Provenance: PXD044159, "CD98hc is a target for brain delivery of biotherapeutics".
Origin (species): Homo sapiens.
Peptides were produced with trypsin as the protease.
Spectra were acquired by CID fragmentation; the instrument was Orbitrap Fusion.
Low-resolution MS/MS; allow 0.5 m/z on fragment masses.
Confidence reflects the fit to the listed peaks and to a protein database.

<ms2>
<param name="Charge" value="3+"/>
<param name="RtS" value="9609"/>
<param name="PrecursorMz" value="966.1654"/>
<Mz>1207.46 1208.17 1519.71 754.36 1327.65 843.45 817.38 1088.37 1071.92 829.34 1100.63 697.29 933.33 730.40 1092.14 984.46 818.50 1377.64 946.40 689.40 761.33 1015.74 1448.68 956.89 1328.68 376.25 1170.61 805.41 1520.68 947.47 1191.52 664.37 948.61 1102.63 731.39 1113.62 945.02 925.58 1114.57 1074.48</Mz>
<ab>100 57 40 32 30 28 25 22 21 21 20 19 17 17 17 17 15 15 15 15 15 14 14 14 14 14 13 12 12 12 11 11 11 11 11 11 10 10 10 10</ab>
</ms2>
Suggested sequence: [+229.1629]-SIELDGTFVGAEAPGELGGLGPGPAEAR
Conf.: 90%
Not ruled out: none close
Mods: a TMT 6/10/11-plex tag on the N-terminus
Formula: C124[13C]4H203N32[15N]O43
Error: -2.5 ppm
Intensity explained: 29%
Cleavages seen: 5 of 27
From protein: Sodium/calcium exchanger 2 (SLC8A2, Q9UPR5)
Stretches of unproven order: S1-V9, G10-A13, P14-G19, P22-R28
Assignments: y15²⁺ 689.40 | y7 697.29 | y8 754.36 | b19²⁺ 1015.74 | b20²⁺ 1071.92 | b8-H2O 1074.48 | b21²⁺ 1100.63 | b9 1191.52 | y15 1377.64 | y16 or b12 1448.68 | b13 1519.71 | b13 iso1 1520.68